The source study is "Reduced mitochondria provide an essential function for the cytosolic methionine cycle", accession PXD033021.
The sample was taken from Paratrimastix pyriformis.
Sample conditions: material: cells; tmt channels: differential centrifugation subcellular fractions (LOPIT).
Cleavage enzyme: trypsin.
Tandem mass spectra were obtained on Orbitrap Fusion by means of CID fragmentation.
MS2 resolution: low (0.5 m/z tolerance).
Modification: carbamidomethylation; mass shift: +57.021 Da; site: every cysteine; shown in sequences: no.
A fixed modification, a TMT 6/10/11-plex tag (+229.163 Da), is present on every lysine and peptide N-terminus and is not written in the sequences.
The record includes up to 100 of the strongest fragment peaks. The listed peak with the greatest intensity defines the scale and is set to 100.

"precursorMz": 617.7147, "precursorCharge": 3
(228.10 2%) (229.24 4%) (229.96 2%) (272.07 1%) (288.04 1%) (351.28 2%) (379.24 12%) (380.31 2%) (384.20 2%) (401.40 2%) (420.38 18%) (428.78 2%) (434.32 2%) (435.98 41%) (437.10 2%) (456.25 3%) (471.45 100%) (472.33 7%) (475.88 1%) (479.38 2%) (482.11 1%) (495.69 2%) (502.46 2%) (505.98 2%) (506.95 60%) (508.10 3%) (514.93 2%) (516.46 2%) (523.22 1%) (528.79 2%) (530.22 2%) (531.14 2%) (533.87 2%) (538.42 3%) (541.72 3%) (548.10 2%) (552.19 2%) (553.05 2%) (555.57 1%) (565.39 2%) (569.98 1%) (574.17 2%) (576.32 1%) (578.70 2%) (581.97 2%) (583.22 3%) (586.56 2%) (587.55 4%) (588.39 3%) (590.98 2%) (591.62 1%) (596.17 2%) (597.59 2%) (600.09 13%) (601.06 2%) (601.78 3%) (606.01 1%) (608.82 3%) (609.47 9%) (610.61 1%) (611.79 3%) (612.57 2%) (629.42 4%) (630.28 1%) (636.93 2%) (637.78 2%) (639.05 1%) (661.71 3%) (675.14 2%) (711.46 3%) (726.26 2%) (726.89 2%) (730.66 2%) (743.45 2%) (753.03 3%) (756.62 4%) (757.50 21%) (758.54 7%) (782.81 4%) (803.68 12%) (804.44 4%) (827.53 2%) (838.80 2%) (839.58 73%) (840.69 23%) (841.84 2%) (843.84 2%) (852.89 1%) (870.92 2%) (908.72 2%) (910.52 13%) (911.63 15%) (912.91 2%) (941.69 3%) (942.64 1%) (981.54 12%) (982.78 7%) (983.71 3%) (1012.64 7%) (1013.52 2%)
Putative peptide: SALGAAGLAAPLVELLR [almost certain]
Modifications: only the fixed ones; Elemental formula: C81[13C]4H148N21[15N]O23; Error: +1.6 ppm; Bond coverage: 4 of 16; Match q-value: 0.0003; From protein: Uncharacterized protein (PAPYR_9225, A0ABQ8UDK3); Residues: 605-621; Organism: Paratrimastix pyriformis; Stretches of unproven order: S1-G7, P11-R17
What each peak is: 379.24 [b7^2+], 420.38 [y7^2+], 435.98 [b8^2+], 471.45 [b9^2+], 506.95 [b10^2+], 757.50 [b7], 758.54 [b7 isotope], 839.58 [y7], 840.69 [y7 isotope], 910.52 [y8], 941.69 [b9], 942.64 [b9 isotope], 981.54 [y9], 1012.64 [b10], 1013.52 [b10 isotope]